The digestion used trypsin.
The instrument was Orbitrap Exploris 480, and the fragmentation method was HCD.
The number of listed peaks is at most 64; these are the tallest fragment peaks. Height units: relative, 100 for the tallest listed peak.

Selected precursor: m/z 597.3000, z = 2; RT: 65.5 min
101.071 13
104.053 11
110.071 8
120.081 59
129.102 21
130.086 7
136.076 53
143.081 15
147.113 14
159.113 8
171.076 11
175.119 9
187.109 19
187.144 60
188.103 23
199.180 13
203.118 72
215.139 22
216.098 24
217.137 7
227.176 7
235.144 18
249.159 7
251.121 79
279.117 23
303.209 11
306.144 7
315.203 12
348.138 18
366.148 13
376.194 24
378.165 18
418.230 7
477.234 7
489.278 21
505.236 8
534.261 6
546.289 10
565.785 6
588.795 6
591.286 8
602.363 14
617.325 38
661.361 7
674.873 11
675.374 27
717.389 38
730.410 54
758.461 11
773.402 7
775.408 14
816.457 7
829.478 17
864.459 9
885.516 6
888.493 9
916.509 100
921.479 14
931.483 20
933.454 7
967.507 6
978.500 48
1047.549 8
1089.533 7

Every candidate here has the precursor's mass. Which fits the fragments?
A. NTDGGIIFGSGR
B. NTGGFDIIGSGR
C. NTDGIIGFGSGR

Option B. Count of matched b and y ions: 4 for A, 9 for B and 4 for C.

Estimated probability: 0.99
Explained peaks:
* 120.081 = imm F
* 978.500 = y10
* 717.389 = y7
* 216.098 = b2
* 376.194 = y4
* 188.103 = a2
* 489.278 = y5
* 602.363 = y6
* 921.479 = y9
* 864.459 = y8
* 175.119 = y1
Probably mixed in: FMSVLAQDGVK (2+, m/z 597.81): y1 147.113, b2 279.117, b3 366.148, y4 418.230, y5 546.289, y6 617.325, y7 730.410, y8 829.478, y9 916.509, y10 1047.549